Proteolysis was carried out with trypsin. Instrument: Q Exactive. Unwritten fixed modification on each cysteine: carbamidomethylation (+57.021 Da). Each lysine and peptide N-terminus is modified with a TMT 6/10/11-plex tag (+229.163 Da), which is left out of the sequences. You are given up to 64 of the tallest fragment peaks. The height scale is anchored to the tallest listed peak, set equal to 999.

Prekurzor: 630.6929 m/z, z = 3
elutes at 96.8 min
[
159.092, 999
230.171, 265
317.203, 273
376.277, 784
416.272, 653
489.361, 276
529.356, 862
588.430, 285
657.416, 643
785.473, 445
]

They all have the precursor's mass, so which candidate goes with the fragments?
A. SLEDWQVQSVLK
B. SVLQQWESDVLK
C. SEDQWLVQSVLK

Select B (SVLQQWESDVLK). Matches among the b and y ions: 4 for A, 8 for B and 4 for C.

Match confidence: 99%
Peaks accounted for:
376.277,y1 +K
489.361,y2 +L
588.430,y3 +V
317.203,b1 +S
416.272,b2 +V
529.356,b3 +L
657.416,b4 +Q
785.473,b5 +Q
159.092,immonium W
230.171,whole tag